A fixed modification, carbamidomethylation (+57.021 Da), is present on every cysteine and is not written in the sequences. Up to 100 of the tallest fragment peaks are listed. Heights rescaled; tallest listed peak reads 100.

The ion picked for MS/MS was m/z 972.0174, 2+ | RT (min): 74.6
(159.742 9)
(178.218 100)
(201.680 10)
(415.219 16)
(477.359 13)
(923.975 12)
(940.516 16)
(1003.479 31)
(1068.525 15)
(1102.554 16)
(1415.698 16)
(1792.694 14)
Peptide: TLAEIAK(gg)VELDNM(ox)PLR
Match confidence: low, 60%
Ion assignments:
1003.479: y8
1102.554: y9
415.219: b4

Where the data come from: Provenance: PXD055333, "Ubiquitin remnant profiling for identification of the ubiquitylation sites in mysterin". The sample under study is from Homo sapiens. Sample details: strain: HEK293T; material: cells; genotype: mysterin RING finger mutant (H4014N) overexpression; extract: K-ε-GG ubiquitin remnant peptide enrichment. Enzymatic digestion was performed using trypsin. MS/MS on Orbitrap Fusion Lumos, fragmentation by HCD.